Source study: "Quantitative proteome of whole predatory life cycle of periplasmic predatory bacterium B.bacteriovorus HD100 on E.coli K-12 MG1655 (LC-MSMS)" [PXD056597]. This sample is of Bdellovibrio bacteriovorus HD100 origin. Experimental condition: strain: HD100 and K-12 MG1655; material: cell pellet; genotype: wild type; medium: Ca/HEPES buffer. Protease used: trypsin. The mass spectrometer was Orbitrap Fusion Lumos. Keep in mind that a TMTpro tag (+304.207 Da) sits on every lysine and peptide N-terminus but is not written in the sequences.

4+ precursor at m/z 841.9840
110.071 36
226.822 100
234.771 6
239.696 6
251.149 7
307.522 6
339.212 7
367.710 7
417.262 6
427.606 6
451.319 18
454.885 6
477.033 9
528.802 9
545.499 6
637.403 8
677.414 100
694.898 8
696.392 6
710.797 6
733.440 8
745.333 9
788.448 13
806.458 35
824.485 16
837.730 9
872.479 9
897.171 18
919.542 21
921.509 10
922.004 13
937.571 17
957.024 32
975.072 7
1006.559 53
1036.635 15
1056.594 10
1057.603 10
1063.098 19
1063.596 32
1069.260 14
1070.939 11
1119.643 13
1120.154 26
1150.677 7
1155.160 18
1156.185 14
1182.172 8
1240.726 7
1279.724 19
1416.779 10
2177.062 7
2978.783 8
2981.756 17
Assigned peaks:
  110.071 imm H
  251.149 internal HL
  339.212 y3^2
  451.319 y1
  528.802 y6^2
  677.414 b4
  788.448 y4-H2O
  806.458 y4
  824.485 b5
  837.730 prec-NH3^4
  919.542 y5
  921.509 b14^2
  922.004 b14^2 13C
  937.571 b6
  957.024 b15^2
  975.072 y15^2
  1006.559 b16^2
  1036.635 b7
  1056.594 y6
  1057.603 y6 13C
  1063.098 b17^2
  1063.596 b17^2 13C
  1119.643 b18^2
  1120.154 b18^2 13C
  1150.677 b8
  1155.160 b19^2
  1240.726 y8
  1279.724 b9
  1416.779 b10
Shortlist: {"SLATFLVNEHPQTVAVILAHLEPEK": "99%"}
PTMs: only the fixed ones
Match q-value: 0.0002